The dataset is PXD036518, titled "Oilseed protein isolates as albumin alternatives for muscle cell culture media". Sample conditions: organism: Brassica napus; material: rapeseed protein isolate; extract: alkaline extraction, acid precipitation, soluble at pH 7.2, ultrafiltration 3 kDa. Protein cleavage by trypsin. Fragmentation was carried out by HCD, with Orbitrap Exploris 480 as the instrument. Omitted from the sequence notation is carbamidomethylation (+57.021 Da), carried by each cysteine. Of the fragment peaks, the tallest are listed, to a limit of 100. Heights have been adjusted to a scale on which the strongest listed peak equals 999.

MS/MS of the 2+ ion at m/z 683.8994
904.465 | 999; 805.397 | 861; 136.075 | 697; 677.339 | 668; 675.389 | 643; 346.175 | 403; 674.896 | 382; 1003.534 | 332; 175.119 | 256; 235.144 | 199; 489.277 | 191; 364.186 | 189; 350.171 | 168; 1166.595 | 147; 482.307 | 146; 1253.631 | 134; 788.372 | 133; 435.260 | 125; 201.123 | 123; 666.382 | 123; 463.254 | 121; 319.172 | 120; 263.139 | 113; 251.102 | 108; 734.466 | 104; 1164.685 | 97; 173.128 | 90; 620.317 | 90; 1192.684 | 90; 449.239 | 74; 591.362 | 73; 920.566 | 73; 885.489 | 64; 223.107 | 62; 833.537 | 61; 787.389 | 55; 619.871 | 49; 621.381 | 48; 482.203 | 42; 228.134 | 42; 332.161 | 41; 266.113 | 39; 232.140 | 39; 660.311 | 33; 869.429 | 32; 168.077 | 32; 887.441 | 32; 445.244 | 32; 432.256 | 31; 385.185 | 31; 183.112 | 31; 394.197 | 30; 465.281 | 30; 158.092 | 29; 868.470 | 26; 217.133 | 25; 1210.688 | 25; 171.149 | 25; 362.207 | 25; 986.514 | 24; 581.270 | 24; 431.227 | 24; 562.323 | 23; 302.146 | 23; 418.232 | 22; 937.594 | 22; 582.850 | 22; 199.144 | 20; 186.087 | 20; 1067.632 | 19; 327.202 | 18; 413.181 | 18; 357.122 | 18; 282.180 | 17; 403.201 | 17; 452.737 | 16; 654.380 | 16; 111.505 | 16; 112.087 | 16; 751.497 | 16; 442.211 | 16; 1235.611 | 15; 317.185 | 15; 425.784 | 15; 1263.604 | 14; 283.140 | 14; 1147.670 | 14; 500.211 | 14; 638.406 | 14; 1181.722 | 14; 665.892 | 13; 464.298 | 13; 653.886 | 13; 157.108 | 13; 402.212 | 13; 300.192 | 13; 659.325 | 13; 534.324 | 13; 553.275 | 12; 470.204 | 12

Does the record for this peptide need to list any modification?
Negative.

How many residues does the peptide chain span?
The peptide is 12 residues long.

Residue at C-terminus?
Residue: arginine (R).

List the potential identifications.
QGPFSVIRPPLR
How sure: near certain

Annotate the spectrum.
675.389 → prec-NH3²⁺
674.896 → prec-H2O²⁺
175.119 → y1
482.307 → y4
734.466 → y6-NH3
1164.685 → y10-NH3
1192.684 → b11
591.362 → y10²⁺
920.566 → y8-NH3
885.489 → b8
833.537 → y7-NH3
619.871 → y11²⁺
621.381 → y5-NH3
332.161 → internal PFS
266.113 → b3-NH3
168.077 → b2-H2O
465.281 → y4-NH3
158.092 → a2
868.470 → b8-NH3
431.227 → internal PFSV
937.594 → y8
582.850 → y10-NH3²⁺
186.087 → b2
1067.632 → y9-NH3
413.181 → b4-NH3
282.180 → internal SVI-H2O
112.087 → immonium R-NH3
751.497 → y6
425.784 → y7²⁺
283.140 → b3
500.211 → b5-NH3
638.406 → y5
1181.722 → y10
464.298 → y4-H2O
157.108 → y1-H2O
300.192 → internal SVI
534.324 → y9-NH3²⁺

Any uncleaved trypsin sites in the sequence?
Zero missed sites.

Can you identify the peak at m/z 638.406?
The ion at m/z 638.406 is y5, corresponding to the last 5 residues (RPPLR), charge 1+.

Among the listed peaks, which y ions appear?
y1, y4, y5, y6, y7, y8, y10 and y11.

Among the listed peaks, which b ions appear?
b2, b3, b8 and b11.